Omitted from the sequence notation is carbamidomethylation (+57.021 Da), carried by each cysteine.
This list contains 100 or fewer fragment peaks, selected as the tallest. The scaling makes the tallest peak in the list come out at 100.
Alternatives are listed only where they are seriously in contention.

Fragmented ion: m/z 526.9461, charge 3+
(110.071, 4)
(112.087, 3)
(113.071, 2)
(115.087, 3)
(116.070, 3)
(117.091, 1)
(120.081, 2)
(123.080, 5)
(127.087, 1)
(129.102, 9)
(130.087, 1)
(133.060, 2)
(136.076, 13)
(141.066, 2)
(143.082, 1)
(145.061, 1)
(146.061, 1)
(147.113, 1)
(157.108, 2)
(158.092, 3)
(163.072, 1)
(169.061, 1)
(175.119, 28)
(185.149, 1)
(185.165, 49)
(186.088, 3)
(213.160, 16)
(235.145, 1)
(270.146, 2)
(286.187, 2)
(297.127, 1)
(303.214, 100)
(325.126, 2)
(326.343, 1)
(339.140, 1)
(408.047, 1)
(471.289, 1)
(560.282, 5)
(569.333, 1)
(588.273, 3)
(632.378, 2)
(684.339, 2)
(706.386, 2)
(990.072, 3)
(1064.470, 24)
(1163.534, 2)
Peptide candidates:
- IVANYDRDTLDKR: 90%
Mods: none
Explained intensity: 70%
Cleavages seen: 4 of 12
Source protein: Glycogen synthase (glgA, Q935Y7)
Position in protein: 241-253
Annotation: 112.087 is imm. R-NH3; 136.076 is imm. Y; 157.108 is y1-H2O; 158.092 is y1-NH3; 175.119 is y1; 185.165 is a2; 186.088 is AN internal; 213.160 is b2; 286.187 is y2-NH3; 303.214 is y2; 632.378 is y5

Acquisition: organism=Synechococcus elongatus PCC 7942 = FACHB-805. Conditions of this sample: strain: PCC 7942; material: cells; genotype: sucrose export strain (CscB-SPS); extract: streptavidin-enriched biotinylated proteins; comparison: CikB-APEX2 bait versus parent strain without fusion. Proteins were digested with trypsin. Acquisition instrument: Q Exactive. Peaks come from MaxQuant's processed lists, in which most multiply charged fragments are given as 1+.